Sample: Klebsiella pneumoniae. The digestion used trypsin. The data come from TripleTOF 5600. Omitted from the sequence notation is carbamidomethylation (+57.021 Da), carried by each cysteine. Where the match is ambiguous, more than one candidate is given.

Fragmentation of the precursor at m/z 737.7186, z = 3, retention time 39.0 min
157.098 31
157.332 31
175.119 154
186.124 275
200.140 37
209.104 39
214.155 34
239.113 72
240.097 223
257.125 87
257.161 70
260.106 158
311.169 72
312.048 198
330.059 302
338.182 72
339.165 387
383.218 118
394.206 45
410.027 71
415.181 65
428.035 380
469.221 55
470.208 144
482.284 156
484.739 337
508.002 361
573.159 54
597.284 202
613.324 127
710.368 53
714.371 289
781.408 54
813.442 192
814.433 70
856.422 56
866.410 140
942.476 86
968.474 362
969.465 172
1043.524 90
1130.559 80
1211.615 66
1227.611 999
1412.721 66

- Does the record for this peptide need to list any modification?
  The answer is no.

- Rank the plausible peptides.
    QQVMQIAGKPSTEVTMVHAR [0.99]

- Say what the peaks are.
  y11	1227.611
b3-17	339.165
y6	714.371
internal GK	186.124
b2-17	240.097
b5-18	597.284
y7	813.442
internal MQ	260.106
y4	482.284
y1	175.119
b4-17	470.208
y5	613.324
y3	383.218
y9	1043.524
b2	257.125
y8	942.476
y10	1130.559
b2-18	239.113
b3-18	338.182
internal AGK	257.161
y13	1412.721
internal PSTE	415.181
b8	856.422
b4-18	469.221
b7-18	781.408
b6-18	710.368
internal HA	209.104